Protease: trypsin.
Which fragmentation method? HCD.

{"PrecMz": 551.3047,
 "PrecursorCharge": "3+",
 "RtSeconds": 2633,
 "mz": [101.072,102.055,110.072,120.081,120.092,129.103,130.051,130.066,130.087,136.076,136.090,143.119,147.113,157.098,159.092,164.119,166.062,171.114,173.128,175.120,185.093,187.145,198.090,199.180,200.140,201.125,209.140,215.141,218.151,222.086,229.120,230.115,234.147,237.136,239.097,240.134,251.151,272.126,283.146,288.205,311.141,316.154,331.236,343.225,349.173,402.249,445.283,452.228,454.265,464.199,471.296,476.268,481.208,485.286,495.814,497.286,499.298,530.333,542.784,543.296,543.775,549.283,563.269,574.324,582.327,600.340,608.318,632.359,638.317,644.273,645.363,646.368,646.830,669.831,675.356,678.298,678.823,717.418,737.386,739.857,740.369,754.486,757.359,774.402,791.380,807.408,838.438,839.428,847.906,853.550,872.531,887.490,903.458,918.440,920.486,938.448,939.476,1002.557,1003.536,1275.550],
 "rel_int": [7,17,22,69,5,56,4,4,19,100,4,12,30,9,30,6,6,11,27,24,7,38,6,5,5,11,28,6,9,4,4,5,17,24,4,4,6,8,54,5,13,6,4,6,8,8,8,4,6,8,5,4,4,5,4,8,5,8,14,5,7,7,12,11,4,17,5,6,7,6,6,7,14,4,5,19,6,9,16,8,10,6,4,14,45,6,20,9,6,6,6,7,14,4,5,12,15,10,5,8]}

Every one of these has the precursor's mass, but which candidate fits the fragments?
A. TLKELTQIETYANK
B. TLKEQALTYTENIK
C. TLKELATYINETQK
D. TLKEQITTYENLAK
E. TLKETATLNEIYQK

D, namely TLKEQITTYENLAK. b and y ions matched: 3 for A, 3 for B, 3 for C, 10 for D and 2 for E.

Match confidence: 99%
Assigned peaks: 147.113 -> y1, 218.151 -> y2, 331.236 -> y3, 445.283 -> y4, 574.324 -> y5, 737.386 -> y6, 838.438 -> y7, 939.476 -> y8, 215.141 -> b2, 600.340 -> b5, 129.103 -> y1-18, 130.087 -> y1-17, 200.140 -> y2-18, 201.125 -> y2-17, 646.830 -> y11-17^2, 454.265 -> b4-18, 582.327 -> b5-18, 187.145 -> a2, 101.072 -> immonium Q, 102.055 -> immonium E, 136.076 -> immonium Y
Looks chimeric with: YFLDVDDSK (2+, m/z 551.26): 234.147 -> y2, 311.141 -> b2, 349.173 -> y3, 464.199 -> y4, 563.269 -> y5, 678.298 -> y6, 791.380 -> y7, 938.448 -> y8